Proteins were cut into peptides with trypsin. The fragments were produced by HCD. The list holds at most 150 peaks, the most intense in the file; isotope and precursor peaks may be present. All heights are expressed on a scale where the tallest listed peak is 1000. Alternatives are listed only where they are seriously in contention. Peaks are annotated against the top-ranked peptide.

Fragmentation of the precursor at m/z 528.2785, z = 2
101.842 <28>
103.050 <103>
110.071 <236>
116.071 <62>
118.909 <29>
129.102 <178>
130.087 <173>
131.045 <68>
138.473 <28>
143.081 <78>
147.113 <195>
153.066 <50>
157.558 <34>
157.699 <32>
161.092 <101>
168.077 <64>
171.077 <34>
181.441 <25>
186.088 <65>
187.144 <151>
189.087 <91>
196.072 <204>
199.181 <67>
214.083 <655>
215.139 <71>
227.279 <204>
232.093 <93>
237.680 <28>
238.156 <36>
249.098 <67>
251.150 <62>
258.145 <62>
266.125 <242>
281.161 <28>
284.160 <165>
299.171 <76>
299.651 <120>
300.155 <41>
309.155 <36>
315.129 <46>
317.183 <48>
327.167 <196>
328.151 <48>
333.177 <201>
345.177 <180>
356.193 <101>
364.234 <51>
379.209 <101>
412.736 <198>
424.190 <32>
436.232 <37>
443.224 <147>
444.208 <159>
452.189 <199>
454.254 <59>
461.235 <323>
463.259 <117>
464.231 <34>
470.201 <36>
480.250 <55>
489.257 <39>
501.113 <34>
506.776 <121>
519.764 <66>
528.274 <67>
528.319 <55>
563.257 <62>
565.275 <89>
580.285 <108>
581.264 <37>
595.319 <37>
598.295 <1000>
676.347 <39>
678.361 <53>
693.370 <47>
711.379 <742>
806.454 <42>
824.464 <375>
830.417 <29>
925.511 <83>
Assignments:
147.113 y1 +K
333.177 y3 +GE
461.235 y4 +Q
598.295 y5 +H
299.651 y5^2+
711.379 y6 +I
356.193 y6^2+
824.464 y7 +L
412.736 y7^2+
925.511 y8 +T
463.259 y8^2+
131.045 b1 +[Carbamyl]-S
232.093 b2 +T
345.177 b3 +L
595.319 b5 +IH
129.102 y1-18
130.087 y1-17
258.145 y2-18
443.224 y4-18
444.208 y4-17
580.285 y5-18
581.264 y5-17
693.370 y6-18
806.454 y7-18
454.254 y8-18^2+
214.083 b2-18
327.167 b3-18
103.050 a1
317.183 a3
519.764 precursor-17^2+
528.274 precursor^2+
186.088 int QG
187.144 int TL-28
215.139 int TL
251.150 int IH
266.125 int HQ
315.129 int QGE
364.234 int LIH
379.209 int IHQ
436.232 int IHQG
452.189 int HQGE
110.071 H immonium
300.155 y5^2+ 13C
Call: [Carbamyl]-STLIHQGEK [90%]
Modified residues: carbamylation on the N-terminus
Elemental formula: C44H74N14O16
Monoisotopic mass: 1054.5407 Da
Mass error: +1.6 ppm
Share of listed intensity explained: 76%
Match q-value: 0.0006
Neutral mass: 1054.542 Da
Order not fixed by the main ion series: G7-E8